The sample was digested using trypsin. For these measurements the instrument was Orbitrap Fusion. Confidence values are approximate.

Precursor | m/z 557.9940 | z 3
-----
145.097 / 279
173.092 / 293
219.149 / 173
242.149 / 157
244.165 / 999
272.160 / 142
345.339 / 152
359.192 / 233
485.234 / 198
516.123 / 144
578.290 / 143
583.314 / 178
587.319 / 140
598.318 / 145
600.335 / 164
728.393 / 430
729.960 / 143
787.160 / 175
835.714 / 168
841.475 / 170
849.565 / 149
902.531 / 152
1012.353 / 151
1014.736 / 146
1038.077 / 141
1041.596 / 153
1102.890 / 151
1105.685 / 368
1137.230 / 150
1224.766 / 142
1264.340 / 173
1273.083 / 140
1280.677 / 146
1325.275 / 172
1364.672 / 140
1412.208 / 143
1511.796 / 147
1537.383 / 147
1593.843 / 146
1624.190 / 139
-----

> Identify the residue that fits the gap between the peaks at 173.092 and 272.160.
Here the gap is 99.068, a match for valine (V) with its residue mass of 99.068.

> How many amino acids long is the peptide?
Length: 15 residues.

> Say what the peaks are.
145.097: a2
173.092: b2
244.165: y2
272.160: b3
359.192: y3
485.234: int(QQLD)
583.314: y5-NH3
600.335: y5
728.393: y6
841.475: y7
1041.596: y9

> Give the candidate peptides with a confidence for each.
TAVFVLSILQQLDPK 99%

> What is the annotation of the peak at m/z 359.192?
You are looking at y3 at m/z 359.192, which corresponds to the last 3 residues (DPK), charge 1+.

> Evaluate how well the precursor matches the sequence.
By calculation the m/z is 557.9942, which means an error of -0.3 ppm.

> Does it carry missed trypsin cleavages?
There are none.